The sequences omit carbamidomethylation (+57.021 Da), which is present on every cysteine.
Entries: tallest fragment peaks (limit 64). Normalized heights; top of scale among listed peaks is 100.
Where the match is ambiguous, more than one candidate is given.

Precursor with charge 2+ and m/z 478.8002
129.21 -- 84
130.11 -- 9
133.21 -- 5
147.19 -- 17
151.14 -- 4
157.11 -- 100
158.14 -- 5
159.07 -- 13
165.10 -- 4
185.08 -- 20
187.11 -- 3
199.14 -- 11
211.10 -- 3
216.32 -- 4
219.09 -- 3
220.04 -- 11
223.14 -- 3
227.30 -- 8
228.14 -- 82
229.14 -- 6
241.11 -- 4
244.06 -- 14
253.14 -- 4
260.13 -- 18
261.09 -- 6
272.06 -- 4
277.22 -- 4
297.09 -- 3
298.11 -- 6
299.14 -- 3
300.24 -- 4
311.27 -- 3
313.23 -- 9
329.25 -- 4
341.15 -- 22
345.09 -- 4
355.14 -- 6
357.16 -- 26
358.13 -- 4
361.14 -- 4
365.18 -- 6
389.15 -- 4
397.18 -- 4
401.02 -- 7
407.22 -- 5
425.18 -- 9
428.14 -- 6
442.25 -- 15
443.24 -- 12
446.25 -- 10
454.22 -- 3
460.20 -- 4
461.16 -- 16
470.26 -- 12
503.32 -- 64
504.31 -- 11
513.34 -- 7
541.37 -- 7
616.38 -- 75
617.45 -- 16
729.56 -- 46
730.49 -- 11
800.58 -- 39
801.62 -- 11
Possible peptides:
1. (carb)-LAIIGWIK, probable, 85%
Mods: carbamylation on the N-terminus
Elemental formula: C47H77N11O10
Mass error: +0.4 ppm
Explained intensity: 67%
Cleavages seen: 7 of 7
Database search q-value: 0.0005
Protein's organism: Methylorubrum extorquens
Peak identities: 129.21 -> a1+ or y1-H2O+; 147.19 -> y1+; 157.11 -> b1+; 159.07 -> imm(W); 228.14 -> b2+; 260.13 -> y2+; 313.23 -> a3+; 341.15 -> b3+; 446.25 -> y3+; 454.22 -> b4+; 503.32 -> y4+; 504.31 -> y4+ isotope; 616.38 -> y5+; 617.45 -> y5+ isotope; 729.56 -> y6+; 730.49 -> y6+ isotope; 800.58 -> y7+; 801.62 -> y7+ isotope

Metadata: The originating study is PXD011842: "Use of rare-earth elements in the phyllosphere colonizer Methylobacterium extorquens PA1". Sample origin: Methylorubrum extorquens PA1. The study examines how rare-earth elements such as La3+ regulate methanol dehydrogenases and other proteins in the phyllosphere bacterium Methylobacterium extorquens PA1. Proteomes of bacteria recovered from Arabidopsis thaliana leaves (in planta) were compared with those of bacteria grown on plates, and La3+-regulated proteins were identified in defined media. The protease used was trypsin. Data were collected with HCD fragmentation on Orbitrap Fusion. The fragment scans are low resolution (about ±0.5 m/z).